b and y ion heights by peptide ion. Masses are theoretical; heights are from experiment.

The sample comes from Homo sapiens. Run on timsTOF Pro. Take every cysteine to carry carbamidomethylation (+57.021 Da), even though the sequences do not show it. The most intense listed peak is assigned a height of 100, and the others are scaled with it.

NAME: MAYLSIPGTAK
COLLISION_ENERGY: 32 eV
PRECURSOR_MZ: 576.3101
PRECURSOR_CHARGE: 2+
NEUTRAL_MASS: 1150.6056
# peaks
473.272,100.0 y5
203.085,90.0 b2
366.148,85.8 b3
376.219,67.0 y4
949.535,57.1 y9
786.472,52.9 y8
319.198,50.8 y3
586.356,43.5 y6
566.264,33.5 b5
1020.572,26.7 y10
673.388,21.5 y7

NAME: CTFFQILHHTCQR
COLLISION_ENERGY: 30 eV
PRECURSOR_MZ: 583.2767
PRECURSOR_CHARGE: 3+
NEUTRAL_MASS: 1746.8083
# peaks
670.338,100.0 y10++
701.315,99.1 y5
1064.542,99.1 y8
951.458,88.7 y7
743.872,84.0 y11++
564.256,82.1 y4
409.154,73.6 b3
1047.508,41.5 b8
838.374,23.6 y6

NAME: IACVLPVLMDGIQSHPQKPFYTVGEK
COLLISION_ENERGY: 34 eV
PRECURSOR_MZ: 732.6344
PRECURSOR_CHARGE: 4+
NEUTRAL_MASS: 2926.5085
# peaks
1088.049,100.0 y19++
965.987,93.1 y17++
345.159,71.3 b3
753.433,63.4 b7
908.473,51.0 y16++
866.517,48.5 b8
1137.583,48.5 y20++
444.228,46.0 b4
1031.507,46.0 y18++
930.479,41.6 b17++
557.312,36.1 b5
1186.109,26.2 y21++
654.364,22.3 b6
1293.684,14.4 y11

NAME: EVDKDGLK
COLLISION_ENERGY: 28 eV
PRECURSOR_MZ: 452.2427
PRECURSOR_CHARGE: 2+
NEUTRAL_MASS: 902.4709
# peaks
675.367,100.0 y6
432.245,49.5 y4
644.289,45.3 b6
317.218,33.7 y3
774.436,31.4 y7
560.340,29.8 y5
587.267,28.8 b5
472.240,22.3 b4
757.373,20.7 b7

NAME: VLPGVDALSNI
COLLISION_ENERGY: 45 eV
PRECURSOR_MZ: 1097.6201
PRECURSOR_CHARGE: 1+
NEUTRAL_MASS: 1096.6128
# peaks
885.468,100.0 y9
765.451,59.6 b8
852.483,31.5 b9
652.366,30.2 b7
731.393,25.5 y7
966.525,22.2 b10
517.298,19.6 y5
632.325,19.4 y6
998.552,18.0 y10
581.329,17.3 b6
466.302,13.3 b5

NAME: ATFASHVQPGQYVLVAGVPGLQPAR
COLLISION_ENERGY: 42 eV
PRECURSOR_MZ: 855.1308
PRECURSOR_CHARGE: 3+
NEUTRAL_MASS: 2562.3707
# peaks
894.516,100.0 y9
738.426,70.2 y7
750.386,69.7 b14++
644.309,67.0 b12++
799.920,60.1 b15++
693.844,58.5 b13++
343.209,53.2 y3
471.267,52.6 y4
562.778,51.6 b11++
842.416,50.5 b8
861.489,50.5 y17++
584.352,47.9 y5
1064.621,46.3 y11
615.289,44.1 b6
965.553,43.1 y10
1124.548,42.0 b11
835.438,39.4 b16++
837.494,38.3 y8
320.160,34.0 b3
1177.705,33.5 y12
714.357,31.9 b7
996.490,30.3 b10
1386.680,27.7 b13
1598.833,26.6 b15
641.373,20.7 y6
1287.612,19.7 b12

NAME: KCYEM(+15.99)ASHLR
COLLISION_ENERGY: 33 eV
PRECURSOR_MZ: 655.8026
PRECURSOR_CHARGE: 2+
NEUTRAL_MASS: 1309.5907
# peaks
1022.472,100.0 y8
730.366,89.2 y6
512.294,82.9 y4
583.331,75.7 y5
288.203,64.8 y2
1182.503,52.2 y9
452.196,46.9 b3
859.409,33.3 y7
1023.402,25.2 b8

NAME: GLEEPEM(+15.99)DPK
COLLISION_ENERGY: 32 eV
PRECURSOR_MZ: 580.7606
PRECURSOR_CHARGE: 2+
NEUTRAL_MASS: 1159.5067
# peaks
732.323,100.0 y6
300.155,90.9 b3
635.271,69.4 y5
990.408,66.1 y8
861.366,52.1 y7

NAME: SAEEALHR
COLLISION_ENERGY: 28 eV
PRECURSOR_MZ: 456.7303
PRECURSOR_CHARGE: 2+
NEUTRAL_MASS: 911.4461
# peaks
625.342,100.0 y5
496.299,74.7 y4
312.178,41.7 y2
488.199,40.1 b5
425.262,38.5 y3
825.421,36.8 y7
754.384,18.1 y6

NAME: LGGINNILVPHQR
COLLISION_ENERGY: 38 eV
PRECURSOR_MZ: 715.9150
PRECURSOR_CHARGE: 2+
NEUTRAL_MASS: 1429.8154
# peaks
537.289,100.0 y4
749.442,40.2 y6
440.236,21.3 y3
636.358,21.3 y5
894.541,18.3 b9
682.388,17.2 b7
455.261,17.0 b5
569.304,17.0 b6
862.526,16.3 y7
1090.612,11.3 y9
976.569,9.8 y8

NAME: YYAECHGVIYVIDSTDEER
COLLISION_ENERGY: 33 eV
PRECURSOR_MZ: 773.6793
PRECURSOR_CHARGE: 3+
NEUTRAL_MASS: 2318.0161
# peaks
628.774,100.0 b10++
1093.477,60.6 b9
964.422,57.6 y8
678.308,54.2 b11++
851.338,53.8 y7
547.242,47.0 b9++
649.279,46.2 y5
490.700,44.9 b8++
670.322,41.9 y11++
398.171,39.8 b3
996.952,33.1 y17++
532.249,31.3 y9++
734.850,28.4 b12++
792.364,28.4 b13++
1063.490,28.4 y9
736.311,23.7 y6
548.231,21.2 y4
1355.609,10.2 b11
1226.554,9.7 y10
1256.541,4.2 b10